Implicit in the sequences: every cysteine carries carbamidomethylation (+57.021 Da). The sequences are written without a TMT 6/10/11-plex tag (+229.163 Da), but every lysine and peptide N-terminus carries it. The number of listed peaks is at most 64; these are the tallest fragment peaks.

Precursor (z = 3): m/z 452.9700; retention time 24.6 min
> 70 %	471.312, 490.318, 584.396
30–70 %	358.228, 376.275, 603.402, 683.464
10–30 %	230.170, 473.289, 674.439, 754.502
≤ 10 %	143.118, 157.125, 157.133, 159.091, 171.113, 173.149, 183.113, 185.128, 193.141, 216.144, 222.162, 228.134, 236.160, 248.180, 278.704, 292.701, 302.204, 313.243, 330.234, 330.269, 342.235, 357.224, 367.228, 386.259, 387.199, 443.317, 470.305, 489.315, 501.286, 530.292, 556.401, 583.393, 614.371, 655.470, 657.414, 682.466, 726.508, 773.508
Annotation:
376.275  y1 +K
490.318  y2 +N
603.402  y3 +L
302.204  y3^2
674.439  y4 +A
773.508  y5 +V
358.228  b1 +Q
471.312  b2 +L
584.396  b3 +I
683.464  b4 +V
754.502  b5 +A
473.289  y2-NH3
657.414  y4-NH3
330.234  a1
443.317  a2
556.401  a3
655.470  a4
726.508  a5
143.118  internal VA-CO
157.133  internal AL-CO
171.113  internal VA
185.128  internal AL
228.134  internal LN
230.170  intact tag
Possible identities: {"QLIVALNK": "firm, 99%"}
Modified residues: only the fixed ones
Chemical formula: C57[13C]8H115N13[15N]2O15
Precursor mass error: -1.8 ppm
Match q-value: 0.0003
Source protein: Elongation factor 1-alpha (CTHT_0012210, G0S136)
Position in protein: 148-155
Residues the ladder does not order: none

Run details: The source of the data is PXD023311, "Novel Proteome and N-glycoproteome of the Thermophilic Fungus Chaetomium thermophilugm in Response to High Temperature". Sample source (organism): Thermochaetoides thermophila. Sample details: strain: CGMCC 3.17990; material: mycelium; medium: CCM medium; time: 3 days growth; temperature: 30, 50 and 55 °C mixed in one TMT set; fraction: 13. Digestion of the proteins employed trypsin. Peptides were fragmented with HCD and the spectra were recorded on Q Exactive Plus.